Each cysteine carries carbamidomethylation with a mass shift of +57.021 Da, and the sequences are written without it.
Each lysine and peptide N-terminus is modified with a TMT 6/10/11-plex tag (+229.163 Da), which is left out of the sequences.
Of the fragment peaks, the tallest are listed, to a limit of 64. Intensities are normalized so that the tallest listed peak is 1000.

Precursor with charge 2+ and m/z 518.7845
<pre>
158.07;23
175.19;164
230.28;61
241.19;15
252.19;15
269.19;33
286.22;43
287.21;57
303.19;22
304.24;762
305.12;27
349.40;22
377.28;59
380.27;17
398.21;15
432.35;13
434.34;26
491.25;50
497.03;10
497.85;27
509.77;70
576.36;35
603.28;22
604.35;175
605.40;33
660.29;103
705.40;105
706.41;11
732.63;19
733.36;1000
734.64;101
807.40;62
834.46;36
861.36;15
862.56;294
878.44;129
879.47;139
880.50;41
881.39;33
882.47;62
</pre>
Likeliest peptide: FGGLEER
P(correct): 99%
PTMs: only the fixed ones | Chemical formula: C43[13C]4H74N11[15N]O14 | Precursor mass error: -0.7 ppm | Share of listed intensity explained: 78% | Cleavages seen: 6 of 6 | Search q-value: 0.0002 | Observed mass: 1035.554 Da | Residues whose order the peaks leave open: none
Peak assignments:
<pre>
158.07;23 (y1-NH3)
175.19;164 (y1)
230.28;61 (?)
241.19;15 (?)
252.19;15 (?)
269.19;33 (?)
286.22;43 (y2-H2O)
287.21;57 (y2-NH3)
303.19;22 (?)
304.24;762 (y2)
305.12;27 (?)
349.40;22 (a1)
377.28;59 (b1)
380.27;17 (?)
398.21;15 (?)
432.35;13 (?)
434.34;26 (b2)
491.25;50 (b3)
497.03;10 (?)
497.85;27 (?)
509.77;70 (precursor-H2O++)
576.36;35 (a4)
603.28;22 (y5)
604.35;175 (b4)
605.40;33 (b4 13C)
660.29;103 (y6)
705.40;105 (a5)
706.41;11 (?)
732.63;19 (?)
733.36;1000 (b5)
734.64;101 (?)
807.40;62 (?)
834.46;36 (a6)
861.36;15 (?)
862.56;294 (b6)
878.44;129 (?)
879.47;139 (?)
880.50;41 (?)
881.39;33 (?)
882.47;62 (?)
</pre>

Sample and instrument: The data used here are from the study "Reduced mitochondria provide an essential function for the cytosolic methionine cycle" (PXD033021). Species sampled: Paratrimastix pyriformis. Sample details: material: cells; tmt channels: differential centrifugation subcellular fractions (LOPIT). The digest was prepared with trypsin. Instrument = Orbitrap Fusion; fragmentation = CID. Expect fragment mass errors of up to 0.5 m/z.